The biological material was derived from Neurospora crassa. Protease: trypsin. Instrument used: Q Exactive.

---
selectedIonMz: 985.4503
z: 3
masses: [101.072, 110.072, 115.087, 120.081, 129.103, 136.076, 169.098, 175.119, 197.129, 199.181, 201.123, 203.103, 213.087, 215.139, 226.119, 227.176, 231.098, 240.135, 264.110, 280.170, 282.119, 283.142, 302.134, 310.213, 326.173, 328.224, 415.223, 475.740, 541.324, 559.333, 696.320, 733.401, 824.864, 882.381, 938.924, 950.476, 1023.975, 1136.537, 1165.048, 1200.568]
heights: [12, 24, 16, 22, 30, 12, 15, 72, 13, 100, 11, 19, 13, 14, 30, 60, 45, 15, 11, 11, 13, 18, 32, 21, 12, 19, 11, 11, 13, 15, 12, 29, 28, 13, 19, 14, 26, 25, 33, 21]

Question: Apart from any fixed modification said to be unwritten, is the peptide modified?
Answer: Yes - phosphorylation on S18.

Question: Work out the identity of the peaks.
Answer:
175.119 y1 +R
559.333 y4 +RID
280.170 y4++
950.476 y7 +FED
475.740 y7++
227.176 b2 +LL
328.224 b3 +T
541.324 y4-H2O
696.320 y12-H3PO4++
824.864 y14-H3PO4++
882.381 y15-H3PO4++
938.924 y16-H3PO4++
1023.975 y18-H3PO4++
1136.537 y20-H3PO4++
1165.048 y21-H3PO4++
1200.568 y22-H3PO4++
310.213 b3-H2O
199.181 a2
197.129 int LT-H2O
203.103 int TE-CO
213.087 int TE-H2O
215.139 int LT
226.119 int PQ
231.098 int TE
283.142 int GPQ
302.134 int TEA
415.223 int LTEA
101.072 imm. Q
120.081 imm. F

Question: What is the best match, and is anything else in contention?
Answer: LLTEAGPQGLLDEQGEAS[Phospho]DFEDRIDR
Estimated confidence: 0.99
Could also be: none

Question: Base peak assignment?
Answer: m/z 199.181 is assigned as a2, that is, the first 2 residues (LL), charge 1+, minus CO.